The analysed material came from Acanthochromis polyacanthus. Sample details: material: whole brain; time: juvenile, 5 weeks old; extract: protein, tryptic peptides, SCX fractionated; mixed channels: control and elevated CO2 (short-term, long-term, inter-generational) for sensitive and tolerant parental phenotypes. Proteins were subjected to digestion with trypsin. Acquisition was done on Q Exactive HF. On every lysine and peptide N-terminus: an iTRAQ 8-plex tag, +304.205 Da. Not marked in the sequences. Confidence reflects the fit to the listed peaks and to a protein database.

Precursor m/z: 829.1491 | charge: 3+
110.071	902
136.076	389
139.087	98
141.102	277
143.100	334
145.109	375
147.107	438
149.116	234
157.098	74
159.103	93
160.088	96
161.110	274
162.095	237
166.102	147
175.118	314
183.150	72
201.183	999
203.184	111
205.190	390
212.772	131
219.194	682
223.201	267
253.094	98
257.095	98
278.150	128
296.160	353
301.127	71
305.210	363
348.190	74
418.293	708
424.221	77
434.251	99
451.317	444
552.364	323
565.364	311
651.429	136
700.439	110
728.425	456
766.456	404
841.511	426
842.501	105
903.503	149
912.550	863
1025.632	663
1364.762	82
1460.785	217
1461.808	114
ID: LFYLALPPTVYHDVTK
Est. probability: 0.99
Alternative assignments: none in contention
Modified residues: only the fixed ones
Molecular formula: C106[13C]14H185N25[15N]2O29
Monoisotopic mass: 2484.4242 Da
Bond coverage: 11 of 15
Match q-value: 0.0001
Precursor neutral mass: 2484.425 Da
Ions assigned:
m/z 110.071: imm(H)
m/z 136.076: imm(Y)
m/z 253.094: internal HD
m/z 278.150: internal PPT-H2O
m/z 296.160: internal PPT
m/z 301.127: internal YH
m/z 305.210: whole tag
m/z 348.190: internal YLA
m/z 418.293: b1
m/z 424.221: internal FYL
m/z 451.317: y1
m/z 552.364: y2
m/z 565.364: b2
m/z 651.429: y3
m/z 700.439: a3
m/z 728.425: b3
m/z 766.456: y4
m/z 841.511: b4
m/z 903.503: y5
m/z 912.550: b5
m/z 1025.632: b6
m/z 1460.785: y10